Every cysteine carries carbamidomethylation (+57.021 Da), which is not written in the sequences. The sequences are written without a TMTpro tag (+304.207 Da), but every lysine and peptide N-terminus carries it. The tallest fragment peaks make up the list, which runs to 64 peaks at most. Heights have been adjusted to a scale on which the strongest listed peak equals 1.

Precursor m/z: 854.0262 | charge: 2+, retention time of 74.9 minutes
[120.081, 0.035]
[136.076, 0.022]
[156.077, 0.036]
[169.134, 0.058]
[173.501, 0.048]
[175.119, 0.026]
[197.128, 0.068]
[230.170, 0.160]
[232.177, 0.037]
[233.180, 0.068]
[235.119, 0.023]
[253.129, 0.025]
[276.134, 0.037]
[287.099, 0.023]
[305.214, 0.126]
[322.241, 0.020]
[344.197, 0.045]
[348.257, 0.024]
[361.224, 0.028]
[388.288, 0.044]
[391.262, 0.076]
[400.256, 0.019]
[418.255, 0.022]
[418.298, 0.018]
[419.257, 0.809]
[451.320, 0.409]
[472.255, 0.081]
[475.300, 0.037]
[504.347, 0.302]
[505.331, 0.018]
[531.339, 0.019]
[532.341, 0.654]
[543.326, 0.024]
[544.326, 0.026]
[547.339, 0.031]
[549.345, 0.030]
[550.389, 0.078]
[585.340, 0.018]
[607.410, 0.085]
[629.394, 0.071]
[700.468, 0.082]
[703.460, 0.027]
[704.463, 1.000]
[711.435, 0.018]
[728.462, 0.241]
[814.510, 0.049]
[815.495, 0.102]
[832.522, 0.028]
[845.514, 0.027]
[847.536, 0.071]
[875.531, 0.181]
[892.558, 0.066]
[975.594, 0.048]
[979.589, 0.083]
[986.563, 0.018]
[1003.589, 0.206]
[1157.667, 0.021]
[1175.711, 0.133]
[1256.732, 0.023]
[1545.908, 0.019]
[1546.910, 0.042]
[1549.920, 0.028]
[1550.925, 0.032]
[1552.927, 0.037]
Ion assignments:
451.320,y1
550.389,y2
607.410,y3
704.463,y4
832.522,y5
979.589,y6
1175.711,y8
419.257,b1
532.341,b2
629.394,b3
728.462,b4
875.531,b5
1003.589,b6
1157.667,b8
1256.732,b9
815.495,y5-NH3
711.435,b4-NH3
986.563,b6-NH3
391.262,a1
504.347,a2
700.468,a4
847.536,a5
975.594,a6
845.514,precursor-NH3++
169.134,internal PV-CO
197.128,internal PV
276.134,internal FQ
344.197,internal PVF
472.255,internal PVFQ
120.081,immonium F
305.214,cleaved tag
Shortlist: {"NLPVFQPGVK": "99%"}
Formula: C68[13C]14H133N15[15N]4O19
Matched intensity: 82%
Cleavages seen: 9 of 9

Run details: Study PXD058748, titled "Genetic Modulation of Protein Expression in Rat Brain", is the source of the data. Source organism: Rattus norvegicus. Sample conditions: material: whole brain. Protein cleavage by trypsin. Precursors were fragmented using HCD; instrument: Orbitrap Fusion.